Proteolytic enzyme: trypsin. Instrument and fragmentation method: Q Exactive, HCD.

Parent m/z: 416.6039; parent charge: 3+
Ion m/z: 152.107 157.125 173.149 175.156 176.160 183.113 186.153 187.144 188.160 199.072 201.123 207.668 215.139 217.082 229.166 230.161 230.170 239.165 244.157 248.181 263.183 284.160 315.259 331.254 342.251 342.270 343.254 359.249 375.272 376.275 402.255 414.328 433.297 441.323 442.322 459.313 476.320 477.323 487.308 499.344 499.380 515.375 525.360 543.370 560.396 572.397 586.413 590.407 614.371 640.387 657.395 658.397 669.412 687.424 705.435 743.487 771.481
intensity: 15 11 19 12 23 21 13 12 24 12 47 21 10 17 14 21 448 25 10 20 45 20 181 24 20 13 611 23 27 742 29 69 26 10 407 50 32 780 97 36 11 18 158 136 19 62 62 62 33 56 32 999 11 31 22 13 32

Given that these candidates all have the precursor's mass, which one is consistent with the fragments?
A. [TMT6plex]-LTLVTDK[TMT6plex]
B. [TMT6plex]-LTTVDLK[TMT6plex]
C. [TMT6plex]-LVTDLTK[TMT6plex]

C, that is, [TMT6plex]-LVTDLTK[TMT6plex].

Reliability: almost certain
Peaks accounted for:
376.275,y1
477.323,y2
239.165,y2^2
590.407,y3
705.435,y4
343.254,b1
442.322,b2
543.370,b3
658.397,b4
771.481,b5
359.249,y1-NH3
459.313,y2-H2O
230.161,y2-H2O^2
572.397,y3-H2O
687.424,y4-H2O
525.360,b3-H2O
640.387,b4-H2O
315.259,a1
414.328,a2
515.375,a3
743.487,a5
183.113,internal VT-H2O
187.144,internal LT-CO
199.072,internal TD-H2O
201.123,internal VT
215.139,internal LT
217.082,internal TD
230.170,intact tag